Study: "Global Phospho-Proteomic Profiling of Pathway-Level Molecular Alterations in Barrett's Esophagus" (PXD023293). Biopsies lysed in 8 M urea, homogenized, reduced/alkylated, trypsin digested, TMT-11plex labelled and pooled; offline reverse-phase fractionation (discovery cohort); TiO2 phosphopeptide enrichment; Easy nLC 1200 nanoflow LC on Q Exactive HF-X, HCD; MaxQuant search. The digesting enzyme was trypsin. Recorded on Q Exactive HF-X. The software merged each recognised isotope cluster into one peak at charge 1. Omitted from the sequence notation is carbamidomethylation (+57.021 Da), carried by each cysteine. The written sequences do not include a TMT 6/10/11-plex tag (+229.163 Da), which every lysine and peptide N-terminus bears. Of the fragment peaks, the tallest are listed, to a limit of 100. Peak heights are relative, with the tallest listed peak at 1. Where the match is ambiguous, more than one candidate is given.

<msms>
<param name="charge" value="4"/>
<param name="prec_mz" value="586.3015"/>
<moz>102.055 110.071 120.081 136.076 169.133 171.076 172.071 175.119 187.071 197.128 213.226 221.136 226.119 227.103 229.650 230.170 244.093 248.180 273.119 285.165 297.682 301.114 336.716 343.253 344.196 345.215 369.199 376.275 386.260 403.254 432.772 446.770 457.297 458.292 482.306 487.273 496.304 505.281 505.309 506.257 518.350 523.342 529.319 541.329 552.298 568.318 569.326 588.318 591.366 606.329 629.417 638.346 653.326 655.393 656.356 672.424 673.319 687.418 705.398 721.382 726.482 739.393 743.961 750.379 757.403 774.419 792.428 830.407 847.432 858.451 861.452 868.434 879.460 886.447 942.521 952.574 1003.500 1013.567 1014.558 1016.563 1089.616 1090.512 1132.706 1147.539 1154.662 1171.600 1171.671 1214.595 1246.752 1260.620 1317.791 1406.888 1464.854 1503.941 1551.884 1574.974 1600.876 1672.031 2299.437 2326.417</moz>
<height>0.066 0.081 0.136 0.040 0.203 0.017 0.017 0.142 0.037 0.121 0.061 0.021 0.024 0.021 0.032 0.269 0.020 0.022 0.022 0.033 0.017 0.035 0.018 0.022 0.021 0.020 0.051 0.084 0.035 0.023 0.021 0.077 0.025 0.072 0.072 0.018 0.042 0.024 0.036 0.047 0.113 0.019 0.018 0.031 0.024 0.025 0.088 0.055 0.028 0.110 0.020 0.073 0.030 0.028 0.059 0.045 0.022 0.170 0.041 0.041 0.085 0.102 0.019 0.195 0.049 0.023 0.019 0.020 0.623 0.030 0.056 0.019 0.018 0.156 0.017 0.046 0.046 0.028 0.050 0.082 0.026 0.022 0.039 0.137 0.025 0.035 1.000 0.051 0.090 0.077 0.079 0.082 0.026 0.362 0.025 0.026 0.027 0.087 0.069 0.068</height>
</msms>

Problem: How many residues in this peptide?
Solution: 20 amino acid residues.

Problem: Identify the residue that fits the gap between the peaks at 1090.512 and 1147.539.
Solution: Between the peaks lies a gap of 57.027, matching glycine (G), for which the residue mass is 57.021.

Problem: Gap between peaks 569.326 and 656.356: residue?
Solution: The difference is 87.030, which corresponds to serine (S), residue mass 87.032.

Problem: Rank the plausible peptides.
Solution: NPQSTEPVLGGGEPPFHGHR, probability 99%

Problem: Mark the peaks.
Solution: 102.055 (imm E); 110.071 (imm H); 120.081 (imm F); 172.071 (int GGG); 175.119 (y1); 230.170 (whole tag); 244.093 (int GGE); 301.114 (int GGGE); 369.199 (y3); 506.257 (y4); 541.329 (a3); 552.298 (b3-NH3); 569.326 (b3); 638.346 (b4-H2O); 653.326 (y5); 656.356 (b4); 673.319 (int PPFHGH); 739.393 (b5-H2O); 750.379 (y6); 757.403 (b5); 830.407 (y7-NH3); 847.432 (y7); 858.451 (a6); 868.434 (b6-H2O); 886.447 (b6); 1090.512 (y10); 1147.539 (y11); 1171.600 (prec++); 1260.620 (y12)

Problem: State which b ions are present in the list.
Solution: b3, b4, b5 and b6.

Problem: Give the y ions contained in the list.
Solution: y1, y3, y4, y5, y6, y7, y10, y11 and y12.

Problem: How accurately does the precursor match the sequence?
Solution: The calculated m/z comes out at 586.3014, for an error of +0.1 ppm.